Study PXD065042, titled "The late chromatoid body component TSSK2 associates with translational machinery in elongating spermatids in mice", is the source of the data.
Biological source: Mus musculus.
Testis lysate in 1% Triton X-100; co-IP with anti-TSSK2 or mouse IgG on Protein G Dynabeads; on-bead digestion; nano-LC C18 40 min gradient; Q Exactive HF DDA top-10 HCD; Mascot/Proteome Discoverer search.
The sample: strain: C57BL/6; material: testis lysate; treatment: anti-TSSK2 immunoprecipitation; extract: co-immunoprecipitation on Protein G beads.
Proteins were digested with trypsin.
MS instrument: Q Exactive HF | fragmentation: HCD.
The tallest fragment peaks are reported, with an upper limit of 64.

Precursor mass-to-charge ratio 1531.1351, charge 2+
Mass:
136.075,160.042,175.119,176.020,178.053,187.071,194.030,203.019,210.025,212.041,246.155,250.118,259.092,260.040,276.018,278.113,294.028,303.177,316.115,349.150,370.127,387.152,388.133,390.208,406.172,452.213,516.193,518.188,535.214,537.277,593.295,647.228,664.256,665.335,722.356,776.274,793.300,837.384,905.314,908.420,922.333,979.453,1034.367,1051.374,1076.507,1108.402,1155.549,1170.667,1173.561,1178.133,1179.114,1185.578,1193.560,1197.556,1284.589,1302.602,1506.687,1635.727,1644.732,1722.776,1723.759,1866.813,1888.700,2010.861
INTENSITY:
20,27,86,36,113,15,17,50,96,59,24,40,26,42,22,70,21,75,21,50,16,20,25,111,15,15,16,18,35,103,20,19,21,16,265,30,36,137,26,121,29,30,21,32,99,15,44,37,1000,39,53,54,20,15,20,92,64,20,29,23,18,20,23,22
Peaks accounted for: immonium Y = 136.075 | y(1) = 175.119 | internal-GE = 187.071 | y(2) = 246.155 | a(2) = 250.118 | internal-EE = 259.092 | b(2) = 278.113 | y(3) = 303.177 | internal-GEE = 316.115 | b(3) = 349.150 | internal-EEE-H2O = 370.127 | internal-AGEE = 387.152 | internal-EEE = 388.133 | y(4) = 390.208 | b(4) = 406.172 | internal-PPAAD = 452.213 | b(5)-NH3 = 518.188 | b(5) = 535.214 | y(5) = 537.277 | b(6)-NH3 = 647.228 | b(6) = 664.256 | y(6) = 665.335 | y(7) = 722.356 | b(7)-NH3 = 776.274 | b(7) = 793.300 | y(8) = 837.384 | b(8)-NH3 = 905.314 | y(9) = 908.420 | b(8) = 922.333 | y(10) = 979.453 | b(9) = 1051.374 | y(11) = 1076.507 | b(10) = 1108.402 | y(12)-H2O = 1155.549 | y(12) = 1173.561 | y(13)-H2O = 1284.589 | y(13) = 1302.602 | y(15) = 1506.687 | y(16) = 1635.727 | y(17) = 1722.776 | y(19) = 1866.813 | b(18) = 1888.700 | y(21) = 2010.861
Top candidate: NYAGEEEEEGSGSSEGFEPPAADGQFSGAR (prob. 99%)
Mods: none
Calculated mass: 3060.2493 Da
Error: +2.1 ppm
Matched intensity: 79%
Organism: Mus musculus
Order not shown by the fragments: N1-Y2, G12-S13, G16-F17